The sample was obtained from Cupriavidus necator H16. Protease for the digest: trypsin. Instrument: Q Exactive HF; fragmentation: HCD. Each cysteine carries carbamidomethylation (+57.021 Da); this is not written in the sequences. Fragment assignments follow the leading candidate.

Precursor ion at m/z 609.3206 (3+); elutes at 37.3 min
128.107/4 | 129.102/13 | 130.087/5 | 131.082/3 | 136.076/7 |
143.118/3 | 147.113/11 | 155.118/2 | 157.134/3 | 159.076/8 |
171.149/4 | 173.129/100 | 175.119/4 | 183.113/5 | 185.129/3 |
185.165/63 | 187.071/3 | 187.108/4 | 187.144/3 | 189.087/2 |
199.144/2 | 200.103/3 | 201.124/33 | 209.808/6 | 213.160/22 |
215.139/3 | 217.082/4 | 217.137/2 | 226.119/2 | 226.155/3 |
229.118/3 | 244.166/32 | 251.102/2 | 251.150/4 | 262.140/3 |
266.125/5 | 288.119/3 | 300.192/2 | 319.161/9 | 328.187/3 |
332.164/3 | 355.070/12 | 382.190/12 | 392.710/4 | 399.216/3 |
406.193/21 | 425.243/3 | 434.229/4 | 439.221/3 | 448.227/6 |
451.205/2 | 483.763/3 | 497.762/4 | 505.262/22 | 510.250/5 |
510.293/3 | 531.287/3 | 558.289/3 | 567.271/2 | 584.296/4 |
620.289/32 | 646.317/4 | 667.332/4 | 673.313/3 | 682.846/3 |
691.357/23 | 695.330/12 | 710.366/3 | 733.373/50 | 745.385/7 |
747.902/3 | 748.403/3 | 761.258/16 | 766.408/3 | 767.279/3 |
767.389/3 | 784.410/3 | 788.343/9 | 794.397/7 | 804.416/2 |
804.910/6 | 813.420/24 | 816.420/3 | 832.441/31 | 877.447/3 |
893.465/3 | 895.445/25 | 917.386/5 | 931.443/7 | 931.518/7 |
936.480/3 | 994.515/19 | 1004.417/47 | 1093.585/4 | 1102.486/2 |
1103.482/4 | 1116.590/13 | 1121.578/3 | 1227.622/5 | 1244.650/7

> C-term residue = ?
Lysine (K).

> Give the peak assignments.
147.11 -> y_1 +K; 262.14 -> y_2 +D; 319.16 -> y_3 +G; 406.19 -> y_4 +S; 505.26 -> y_5 +V; 620.29 -> y_6 +D; 733.37 -> y_7 +L; 832.44 -> y_8 +V; 931.52 -> y_9 +V; 1116.59 -> y_11 +GQ; 1244.65 -> y_12 +Q; 691.36 -> y_13^2+ +H; 747.90 -> y_14^2+ +L; 813.42 -> y_15^2+ +M; 201.12 -> b_2 +TV; 332.16 -> b_3 +M; 710.37 -> b_6 +LHQ; 767.39 -> b_7 +G; 895.45 -> b_8 +Q; 448.23 -> b_8^2+; 994.52 -> b_9 +V; 497.76 -> b_9^2+; 1093.59 -> b_10 +V; 129.10 -> y_1-18; 130.09 -> y_1-17; 1227.62 -> y_12-17; 682.85 -> y_13-17^2+; 804.42 -> y_15-18^2+; 804.91 -> y_15-17^2+; 183.11 -> b_2-18; 439.22 -> b_8-18^2+; 173.13 -> a_2; 171.15 -> int(VV-28); 185.17 -> int(VL-28); 187.11 -> int(VS); 199.14 -> int(VV); 213.16 -> int(VL); 229.12 -> int(LD); 251.15 -> int(LH); 266.13 -> int(HQ); 328.19 -> int(VLD); 382.19 -> int(MLH); 451.21 -> int(HQGQ); 510.25 -> int(MLHQ); 748.40 -> y_14^2+ isotope

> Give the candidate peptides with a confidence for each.
TVMLHQGQVVLDVSGDK
Certainty: 99%
Close rivals: none found

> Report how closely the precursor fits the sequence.
Compared with the calculated m/z (609.3207), the error amounts to -0.2 ppm.